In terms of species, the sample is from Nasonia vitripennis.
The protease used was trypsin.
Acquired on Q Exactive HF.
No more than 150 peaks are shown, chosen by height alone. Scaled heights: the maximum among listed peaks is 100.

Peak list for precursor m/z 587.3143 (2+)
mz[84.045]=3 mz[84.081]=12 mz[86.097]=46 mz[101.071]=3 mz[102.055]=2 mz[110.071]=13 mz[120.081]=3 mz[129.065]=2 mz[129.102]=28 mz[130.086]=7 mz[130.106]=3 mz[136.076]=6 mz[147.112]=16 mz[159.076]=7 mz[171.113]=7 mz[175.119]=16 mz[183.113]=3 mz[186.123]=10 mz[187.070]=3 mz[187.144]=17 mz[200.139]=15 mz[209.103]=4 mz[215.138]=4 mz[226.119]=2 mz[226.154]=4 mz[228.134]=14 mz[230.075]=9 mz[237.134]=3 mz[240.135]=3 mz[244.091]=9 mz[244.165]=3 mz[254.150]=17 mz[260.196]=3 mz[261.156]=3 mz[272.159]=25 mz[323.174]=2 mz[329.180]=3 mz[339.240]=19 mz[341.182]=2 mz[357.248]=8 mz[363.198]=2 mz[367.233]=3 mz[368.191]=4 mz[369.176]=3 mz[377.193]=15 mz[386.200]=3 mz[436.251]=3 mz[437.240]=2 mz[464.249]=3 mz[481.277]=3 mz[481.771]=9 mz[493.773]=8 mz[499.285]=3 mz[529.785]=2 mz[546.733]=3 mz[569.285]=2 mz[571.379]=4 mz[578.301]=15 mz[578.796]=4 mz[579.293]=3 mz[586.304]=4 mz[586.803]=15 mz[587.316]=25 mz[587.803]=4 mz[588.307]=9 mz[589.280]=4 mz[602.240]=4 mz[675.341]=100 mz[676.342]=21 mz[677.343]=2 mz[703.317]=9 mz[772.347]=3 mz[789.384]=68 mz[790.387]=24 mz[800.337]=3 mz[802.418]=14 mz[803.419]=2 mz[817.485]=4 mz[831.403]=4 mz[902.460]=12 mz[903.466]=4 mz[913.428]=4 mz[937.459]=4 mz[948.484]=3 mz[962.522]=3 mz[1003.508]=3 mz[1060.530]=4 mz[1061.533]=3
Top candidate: LGTINPSQSTR, probability 99%
Mods: none
Mass error: -0.8 ppm
Share of listed intensity explained: 60%
Bond coverage: 7 of 10
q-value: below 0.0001
Source protein: SMB domain-containing protein (A0A7M7Q1Y1)
Species: Nasonia vitripennis
Precursor neutral mass: 1172.614 Da
Peak annotations: 175.12: y1; 363.20: y3; 675.34: y6; 789.38: y7; 902.46: y8; 1003.51: y9; 1060.53: y10; 171.11: b2; 272.16: b3; 499.29: b5; 772.35: y7-NH3; 254.15: b3-H2O; 367.23: b4-H2O; 481.28: b5-H2O; 244.17: a3; 578.30: precursor-H2O++; 578.80: precursor-NH3++; 587.32: precursor++; 159.08: GT internal; 187.14: TI-CO internal; 200.14: IN-CO internal; 215.14: TI internal; 228.13: IN internal; 329.18: TIN internal; 386.20: GTIN internal; 84.05: immonium Q-NH3; 86.10: immonium L/I; 101.07: immonium Q; 579.29: precursor-NH3++ M+1; 676.34: y6 M+1; 677.34: y6 M+2; 790.39: y7 M+1; 903.47: y8 M+1; 1061.53: y10 M+1